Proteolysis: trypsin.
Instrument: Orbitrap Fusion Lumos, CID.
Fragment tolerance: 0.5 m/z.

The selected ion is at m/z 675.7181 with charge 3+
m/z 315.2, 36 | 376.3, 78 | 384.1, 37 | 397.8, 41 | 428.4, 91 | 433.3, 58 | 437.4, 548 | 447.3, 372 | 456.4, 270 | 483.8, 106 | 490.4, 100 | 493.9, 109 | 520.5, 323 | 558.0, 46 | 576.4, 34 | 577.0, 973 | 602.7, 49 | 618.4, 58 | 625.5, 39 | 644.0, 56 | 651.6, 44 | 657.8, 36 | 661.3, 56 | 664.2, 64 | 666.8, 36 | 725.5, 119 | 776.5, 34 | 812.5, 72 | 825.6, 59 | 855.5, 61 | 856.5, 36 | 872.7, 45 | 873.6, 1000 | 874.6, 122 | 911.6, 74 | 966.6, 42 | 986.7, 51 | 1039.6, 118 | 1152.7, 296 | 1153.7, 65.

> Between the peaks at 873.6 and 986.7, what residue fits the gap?
A difference of 113.1 is observed; it matches leucine or isoleucine (L/I), residue mass 113.1.

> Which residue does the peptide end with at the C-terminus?
K, lysine.

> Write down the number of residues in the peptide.
Its length is 15 residues.

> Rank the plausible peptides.
[+229.1629]-DSPPVSVQIPTGQNK[+229.1629]
Probability correct: 0.99

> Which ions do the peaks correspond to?
376.3 (y1), 490.4 (y2), 618.4 (y3), 776.5 (y5), 873.6 (y6), 437.4 (y6++), 986.7 (y7), 493.9 (y7++), 558.0 (y8++), 725.5 (b5), 812.5 (b6), 911.6 (b7), 456.4 (b7++), 1039.6 (b8), 520.5 (b8++), 1152.7 (b9), 577.0 (b9++), 625.5 (b10++), 825.6 (b14++), 855.5 (y6-H2O), 447.3 (b7-H2O++), 874.6 (y6 iso1), 1153.7 (b9 iso1)

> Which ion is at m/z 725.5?
m/z 725.5 is b5: the first 5 residues (DSPPV), charge 1+.